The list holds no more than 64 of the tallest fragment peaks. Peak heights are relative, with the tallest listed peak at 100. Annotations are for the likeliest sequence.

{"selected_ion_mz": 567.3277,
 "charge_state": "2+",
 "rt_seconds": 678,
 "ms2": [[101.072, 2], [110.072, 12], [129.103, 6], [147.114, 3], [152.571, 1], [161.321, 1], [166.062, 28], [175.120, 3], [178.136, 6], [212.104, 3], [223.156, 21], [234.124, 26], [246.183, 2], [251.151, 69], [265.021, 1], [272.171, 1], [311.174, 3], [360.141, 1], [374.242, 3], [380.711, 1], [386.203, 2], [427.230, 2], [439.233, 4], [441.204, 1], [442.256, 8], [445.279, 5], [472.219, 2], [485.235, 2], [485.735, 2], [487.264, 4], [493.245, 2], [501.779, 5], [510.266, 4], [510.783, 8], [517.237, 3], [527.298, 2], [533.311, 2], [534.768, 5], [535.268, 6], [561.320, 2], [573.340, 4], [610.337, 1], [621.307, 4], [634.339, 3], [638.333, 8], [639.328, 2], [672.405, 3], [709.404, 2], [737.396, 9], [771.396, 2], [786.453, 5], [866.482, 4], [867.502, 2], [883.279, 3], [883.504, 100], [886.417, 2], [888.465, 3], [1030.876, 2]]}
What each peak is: y1 at 147.114, y2 at 246.183, y3 at 374.242, y4 at 445.279, y5 at 573.340, y6 at 672.405, y7 at 786.453, y8 at 883.504, y8^2 at 442.256, y9^2 at 510.783, b2 at 251.151, b5 at 561.320, b7^2 at 380.711, b8 at 888.465, y1-H2O at 129.103, y8-NH3 at 866.482, a2 at 223.156, int(PN) at 212.104, int(PNV) at 311.174, int(VQAQ) at 427.230, int(PNVQ) at 439.233, int(PNVQAQ) at 638.333, imm. Q at 101.072, imm. H at 110.072
Proposed peptides:
1) LHPNVQAQVK, confident, 99%
Modifications: none
Chemical formula: C50H84N16O14
Protein match: Large ribosomal subunit protein bL9 (rplI, A0A1M6D412)
Residues: 133-142
Measured neutral mass: 1132.641 Da
Residues whose order the peaks leave open: none

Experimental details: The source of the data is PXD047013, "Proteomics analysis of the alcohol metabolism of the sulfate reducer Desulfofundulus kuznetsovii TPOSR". Species: Desulfofundulus sp. TPOSR. Protease used: trypsin. The instrument was Orbitrap Exploris 480, and the fragmentation method was HCD.